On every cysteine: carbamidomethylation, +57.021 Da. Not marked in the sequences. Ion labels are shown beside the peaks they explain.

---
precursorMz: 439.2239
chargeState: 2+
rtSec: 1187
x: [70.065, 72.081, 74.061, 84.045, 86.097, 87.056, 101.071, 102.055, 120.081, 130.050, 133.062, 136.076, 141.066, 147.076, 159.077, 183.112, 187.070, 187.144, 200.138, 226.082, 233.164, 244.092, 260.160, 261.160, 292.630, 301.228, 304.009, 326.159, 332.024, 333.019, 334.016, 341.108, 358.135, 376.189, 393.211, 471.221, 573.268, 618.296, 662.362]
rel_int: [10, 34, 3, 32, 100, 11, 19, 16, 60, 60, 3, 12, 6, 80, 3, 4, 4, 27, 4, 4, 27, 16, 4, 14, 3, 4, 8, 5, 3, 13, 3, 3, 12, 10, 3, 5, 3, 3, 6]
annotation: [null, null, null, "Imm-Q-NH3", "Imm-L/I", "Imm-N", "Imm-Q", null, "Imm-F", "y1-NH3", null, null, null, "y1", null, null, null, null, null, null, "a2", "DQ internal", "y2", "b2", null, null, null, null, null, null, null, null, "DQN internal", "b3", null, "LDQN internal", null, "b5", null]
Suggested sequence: FLDQNLQ, fairly high, 85%
Monoisotopic mass: 876.4341 Da
Precursor mass error: -1.0 ppm
Explained intensity: 71%
Protein match: Desmoplakin (DSP, P15924)
Organism: Homo sapiens
Order not fixed by the main ion series: F1-L2, Q4-N5

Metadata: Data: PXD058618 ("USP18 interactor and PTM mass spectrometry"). The origin of the sample is Homo sapiens. Sample details: strain: HEK293T; material: cells (immunoprecipitate gel band); extract: anti-FLAG immunoprecipitation. Protease used: trypsin. The measurements used Q Exactive HF as the mass spectrometer and HCD for fragmentation.